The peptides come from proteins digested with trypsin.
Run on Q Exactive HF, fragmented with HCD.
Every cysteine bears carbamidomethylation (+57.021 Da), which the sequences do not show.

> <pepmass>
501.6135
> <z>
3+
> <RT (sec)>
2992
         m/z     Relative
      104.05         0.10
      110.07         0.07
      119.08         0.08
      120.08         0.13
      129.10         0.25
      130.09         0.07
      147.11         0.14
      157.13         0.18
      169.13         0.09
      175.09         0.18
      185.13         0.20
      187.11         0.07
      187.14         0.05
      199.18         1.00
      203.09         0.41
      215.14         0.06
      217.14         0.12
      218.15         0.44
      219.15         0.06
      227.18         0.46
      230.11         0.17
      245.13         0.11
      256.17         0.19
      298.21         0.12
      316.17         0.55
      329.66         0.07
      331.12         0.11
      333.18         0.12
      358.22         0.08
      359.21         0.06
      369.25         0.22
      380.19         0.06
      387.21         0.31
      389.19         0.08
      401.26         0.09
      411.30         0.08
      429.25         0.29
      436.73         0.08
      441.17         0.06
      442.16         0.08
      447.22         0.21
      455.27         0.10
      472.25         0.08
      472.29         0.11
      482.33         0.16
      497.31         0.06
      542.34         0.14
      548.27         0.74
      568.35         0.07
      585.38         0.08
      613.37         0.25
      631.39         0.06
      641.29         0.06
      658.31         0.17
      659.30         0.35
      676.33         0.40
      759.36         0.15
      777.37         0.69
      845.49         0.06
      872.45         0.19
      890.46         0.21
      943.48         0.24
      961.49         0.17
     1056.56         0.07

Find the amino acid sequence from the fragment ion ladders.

In neutral form, the 3+ precursor at m/z 501.6135 has a mass of 1501.819 Da.

The y-ion series, read from the C-terminus, with a start of 19.018 (water plus a proton):
y1 147.11: +128.09 = K
y2 218.15: +71.04 = A
y3 333.18: +115.03 = D
y4 447.22: +114.04 = N
y5 548.27: +101.05 = T
y6 676.33: +128.06 = Q
y7 777.37: +101.04 = T
y8 890.46: +113.09 = L/I
y9 961.49: +71.03 = A
Remaining mass between the last y ion and MH+: 541.34 = residues not identified by this step

In the b series, reading runs from the N-terminus and begins at a proton (1.007):
b2 227.18: +226.17 = possibly L/I + L/I
b3 358.22: +131.04 = M
b4 429.25: +71.03 = A
b5 542.34: +113.09 = L/I
b6 613.37: +71.03 = A

Reading, N- to C-terminus: (226.17 Da)MALALTQTNDAK (unresolved stretches are given as masses). Read L as L or I.

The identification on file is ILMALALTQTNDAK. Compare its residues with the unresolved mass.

IL weighs 226.168, for the gap of 226.17.
Calculated mass 1501.817 Da; observed 1501.819 Da.

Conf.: confident
Peak annotations:
| m/z | ion |
|---|---|
| 147.11 | y1 |
| 218.15 | y2 |
| 333.18 | y3 |
| 447.22 | y4 |
| 548.27 | y5 |
| 676.33 | y6 |
| 777.37 | y7 |
| 389.19 | y7++ |
| 890.46 | y8 |
| 961.49 | y9 |
| 227.18 | b2 |
| 358.22 | b3 |
| 429.25 | b4 |
| 542.34 | b5 |
| 613.37 | b6 |
| 129.10 | y1-H2O |
| 130.09 | y1-NH3 |
| 658.31 | y6-H2O |
| 659.30 | y6-NH3 |
| 329.66 | y6-H2O++ |
| 759.36 | y7-H2O |
| 380.19 | y7-H2O++ |
| 872.45 | y8-H2O |
| 436.73 | y8-H2O++ |
| 943.48 | y9-H2O |
| 472.25 | y9-H2O++ |
| 1056.56 | y10-H2O |
| 199.18 | a2 |
| 401.26 | a4 |
| 585.38 | a6 |
| 157.13 | internal-AL-CO |
| 175.09 | internal-MA-CO |
| 185.13 | internal-AL |
| 187.14 | internal-LT-CO |
| 203.09 | internal-MA |
| 215.14 | internal-LT |
| 217.14 | internal-LM-CO |
| 230.11 | internal-TQ |
| 245.13 | internal-LM |
| 256.17 | internal-ALA |
| 298.21 | internal-LAL |
| 316.17 | internal-LMA |
| 331.12 | internal-TND |
| 369.25 | internal-ALAL |
| 387.21 | internal-MALA |
| 104.05 | imm. M |